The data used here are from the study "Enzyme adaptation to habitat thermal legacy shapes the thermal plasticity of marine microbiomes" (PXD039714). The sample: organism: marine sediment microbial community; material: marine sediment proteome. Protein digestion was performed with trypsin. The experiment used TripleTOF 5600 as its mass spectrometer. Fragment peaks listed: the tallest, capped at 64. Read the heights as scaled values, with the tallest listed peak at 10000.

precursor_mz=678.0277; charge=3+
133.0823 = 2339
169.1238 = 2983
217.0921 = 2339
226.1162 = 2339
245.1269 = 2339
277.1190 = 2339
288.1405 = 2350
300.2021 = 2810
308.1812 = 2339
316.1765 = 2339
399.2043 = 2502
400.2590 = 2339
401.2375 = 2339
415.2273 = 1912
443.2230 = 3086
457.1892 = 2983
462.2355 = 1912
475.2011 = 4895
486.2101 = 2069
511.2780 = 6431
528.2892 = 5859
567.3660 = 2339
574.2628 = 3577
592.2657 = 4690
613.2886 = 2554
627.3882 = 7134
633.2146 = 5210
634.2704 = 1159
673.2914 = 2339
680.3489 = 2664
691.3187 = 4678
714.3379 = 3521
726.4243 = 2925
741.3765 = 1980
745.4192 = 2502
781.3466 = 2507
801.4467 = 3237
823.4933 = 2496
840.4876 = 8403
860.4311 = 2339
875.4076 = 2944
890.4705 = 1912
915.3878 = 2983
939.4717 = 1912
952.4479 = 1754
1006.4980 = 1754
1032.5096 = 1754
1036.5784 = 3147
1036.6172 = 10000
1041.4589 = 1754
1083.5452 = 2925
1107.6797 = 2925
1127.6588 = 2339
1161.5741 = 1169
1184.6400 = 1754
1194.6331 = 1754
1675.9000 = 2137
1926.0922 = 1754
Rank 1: EFDTVVFSAPVNVVQGPVK
Match probability: 0.90
PTMs: none; Precursor error: -3.2 ppm; Explained intensity: 26%; Precursor neutral mass: 2031.061 Da
Matched peaks:
133.0823 = 2339 ?
169.1238 = 2983 ?
217.0921 = 2339 ?
226.1162 = 2339 ?
245.1269 = 2339 ?
277.1190 = 2339 b2
288.1405 = 2350 ?
300.2021 = 2810 ?
308.1812 = 2339 ?
316.1765 = 2339 ?
399.2043 = 2502 ?
400.2590 = 2339 y4
401.2375 = 2339 ?
415.2273 = 1912 ?
443.2230 = 3086 ?
457.1892 = 2983 ?
462.2355 = 1912 ?
475.2011 = 4895 ?
486.2101 = 2069 ?
511.2780 = 6431 y5-NH3
528.2892 = 5859 ?
567.3660 = 2339 ?
574.2628 = 3577 ?
592.2657 = 4690 b5
613.2886 = 2554 ?
627.3882 = 7134 y6
633.2146 = 5210 ?
634.2704 = 1159 ?
673.2914 = 2339 ?
680.3489 = 2664 ?
691.3187 = 4678 b6
714.3379 = 3521 ?
726.4243 = 2925 ?
741.3765 = 1980 ?
745.4192 = 2502 ?
781.3466 = 2507 ?
801.4467 = 3237 ?
823.4933 = 2496 ?
840.4876 = 8403 y8
860.4311 = 2339 ?
875.4076 = 2944 ?
890.4705 = 1912 ?
915.3878 = 2983 ?
939.4717 = 1912 ?
952.4479 = 1754 ?
1006.4980 = 1754 ?
1032.5096 = 1754 ?
1036.5784 = 3147 ?
1036.6172 = 10000 y10
1041.4589 = 1754 ?
1083.5452 = 2925 ?
1107.6797 = 2925 ?
1127.6588 = 2339 ?
1161.5741 = 1169 ?
1184.6400 = 1754 ?
1194.6331 = 1754 ?
1675.9000 = 2137 ?
1926.0922 = 1754 ?